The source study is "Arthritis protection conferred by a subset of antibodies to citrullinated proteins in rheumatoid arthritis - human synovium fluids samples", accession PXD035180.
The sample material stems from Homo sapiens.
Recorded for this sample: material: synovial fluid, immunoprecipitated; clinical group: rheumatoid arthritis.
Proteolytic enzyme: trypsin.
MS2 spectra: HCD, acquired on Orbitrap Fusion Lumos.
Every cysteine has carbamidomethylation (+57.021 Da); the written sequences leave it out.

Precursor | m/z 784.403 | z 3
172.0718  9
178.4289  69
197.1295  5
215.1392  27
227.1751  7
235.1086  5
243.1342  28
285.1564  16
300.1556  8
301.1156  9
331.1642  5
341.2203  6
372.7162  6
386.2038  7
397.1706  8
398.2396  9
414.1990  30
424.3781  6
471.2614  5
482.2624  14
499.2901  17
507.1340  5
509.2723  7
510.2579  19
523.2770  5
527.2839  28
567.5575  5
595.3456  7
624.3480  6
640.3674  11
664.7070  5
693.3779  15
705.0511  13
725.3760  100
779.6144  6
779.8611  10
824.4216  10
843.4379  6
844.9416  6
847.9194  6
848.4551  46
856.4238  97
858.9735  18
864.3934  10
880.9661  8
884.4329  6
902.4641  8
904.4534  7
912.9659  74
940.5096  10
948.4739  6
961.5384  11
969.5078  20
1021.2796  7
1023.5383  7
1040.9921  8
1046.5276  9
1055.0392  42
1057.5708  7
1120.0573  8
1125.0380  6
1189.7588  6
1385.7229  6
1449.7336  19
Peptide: IEGNLIFDPNNYLPKESM[+15.9949]LK, probability 90%
Modifications: oxidation on M18
Share of listed intensity explained: 70%
Bonds covered: 8 of 19
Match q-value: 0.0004
Protein's organism: Homo sapiens
Order not shown by the fragments: I1-E2, F7-D8, P9-Y12, P14-K20
Peak assignments:
int GN: 172.0718
a2: 215.1392
int LI: 227.1751
b2: 243.1342
int GNL: 285.1564
b3: 300.1556
int EGN: 301.1156
int NLI: 341.2203
a4: 386.2038
b4-NH3: 397.1706
int GNLI: 398.2396
b4: 414.1990
a5: 499.2901
b5-H2O: 509.2723
b5-NH3: 510.2579
b5: 527.2839
b6: 640.3674
y12-CH4SO(2+): 693.3779
y12(2+): 725.3760
y14-CH4SO(2+): 824.4216
y7: 848.4551
y14(2+): 856.4238
y15-CH4SO(2+): 880.9661
b8: 902.4641
y15-NH3(2+): 904.4534
y15(2+): 912.9659
y8: 961.5384
y16(2+): 969.5078
y18-NH3(2+): 1046.5276
y18(2+): 1055.0392
y12: 1449.7336